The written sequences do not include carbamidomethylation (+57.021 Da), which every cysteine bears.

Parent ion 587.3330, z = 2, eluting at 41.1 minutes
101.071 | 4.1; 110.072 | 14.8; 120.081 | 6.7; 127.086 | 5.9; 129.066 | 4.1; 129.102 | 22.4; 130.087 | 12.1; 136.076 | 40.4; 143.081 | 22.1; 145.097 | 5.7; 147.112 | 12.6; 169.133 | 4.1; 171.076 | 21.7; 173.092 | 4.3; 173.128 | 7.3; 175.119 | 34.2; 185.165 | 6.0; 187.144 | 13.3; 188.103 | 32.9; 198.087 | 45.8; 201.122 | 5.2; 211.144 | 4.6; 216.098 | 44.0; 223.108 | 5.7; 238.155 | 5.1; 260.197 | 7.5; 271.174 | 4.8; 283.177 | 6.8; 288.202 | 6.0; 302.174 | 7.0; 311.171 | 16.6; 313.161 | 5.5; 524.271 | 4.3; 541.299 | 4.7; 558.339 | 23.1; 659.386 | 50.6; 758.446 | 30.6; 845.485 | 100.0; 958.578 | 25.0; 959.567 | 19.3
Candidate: NTISVTGNVLR (very high, 99%)
Calculated monoisotopic mass: 1172.6513 Da; Mass error: +0.1 ppm; Share of listed intensity explained: 63%; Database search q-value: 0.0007; Protein match: Isocitrate dehydrogenase (NADP(+)) (PHATRDRAFT_45017, B7FVA8); Position in protein: 609-619; Observed mass: 1172.651 Da
Explained peaks: 173.128: int. IS-CO, 175.119: y1, 188.103: a2, 198.087: b2-H2O, 201.122: int. IS, 216.098: b2, 271.174: y2-NH3, 288.202: y2, 302.174: int. TIS, 311.171: b3-H2O, 541.299: y5-NH3, 558.339: y5, 659.386: y6, 758.446: y7, 845.485: y8, 958.578: y9

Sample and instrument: Sample origin: Phaeodactylum tricornutum. Digest: trypsin. Precursors were fragmented using HCD; instrument: Q Exactive HF.